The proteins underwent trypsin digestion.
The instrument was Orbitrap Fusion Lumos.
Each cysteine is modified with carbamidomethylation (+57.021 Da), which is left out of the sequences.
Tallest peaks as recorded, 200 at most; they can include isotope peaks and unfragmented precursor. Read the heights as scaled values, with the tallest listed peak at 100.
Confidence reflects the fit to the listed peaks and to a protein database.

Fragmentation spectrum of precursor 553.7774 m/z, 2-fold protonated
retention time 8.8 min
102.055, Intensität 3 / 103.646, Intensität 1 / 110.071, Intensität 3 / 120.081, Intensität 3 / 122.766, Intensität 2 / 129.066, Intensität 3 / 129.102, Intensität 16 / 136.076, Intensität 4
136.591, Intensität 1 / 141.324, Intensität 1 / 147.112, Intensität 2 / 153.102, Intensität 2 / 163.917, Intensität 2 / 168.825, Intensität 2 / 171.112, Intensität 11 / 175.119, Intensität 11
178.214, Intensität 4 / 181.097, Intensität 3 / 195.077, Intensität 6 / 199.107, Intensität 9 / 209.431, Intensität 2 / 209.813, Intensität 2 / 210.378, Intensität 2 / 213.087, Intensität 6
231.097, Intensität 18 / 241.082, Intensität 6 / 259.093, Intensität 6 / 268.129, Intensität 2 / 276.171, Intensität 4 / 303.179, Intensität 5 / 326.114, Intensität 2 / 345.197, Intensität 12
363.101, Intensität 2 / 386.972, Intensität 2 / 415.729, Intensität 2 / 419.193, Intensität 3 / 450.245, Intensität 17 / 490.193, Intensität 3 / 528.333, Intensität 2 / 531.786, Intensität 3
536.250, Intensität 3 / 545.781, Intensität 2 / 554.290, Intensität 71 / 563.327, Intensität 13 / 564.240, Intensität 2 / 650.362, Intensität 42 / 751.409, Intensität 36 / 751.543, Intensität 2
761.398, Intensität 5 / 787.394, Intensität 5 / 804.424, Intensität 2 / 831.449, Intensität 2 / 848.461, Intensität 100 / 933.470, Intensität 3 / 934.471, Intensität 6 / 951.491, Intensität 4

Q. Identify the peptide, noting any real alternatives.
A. EEPTSLFQR (0.99)

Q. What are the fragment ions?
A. a1 (102.055) | F immonium (120.081) | internal PT-CO (171.112) | y1 (175.119) | internal PT-H2O (181.097) | internal PT (199.107) | a2 (231.097) | b2-H2O (241.082) | b2 (259.093) | y2 (303.179) | y7-H2O++ (415.729) | y3 (450.245) | y4 (563.327) | y5 (650.362) | y6 (751.409) | y7 (848.461)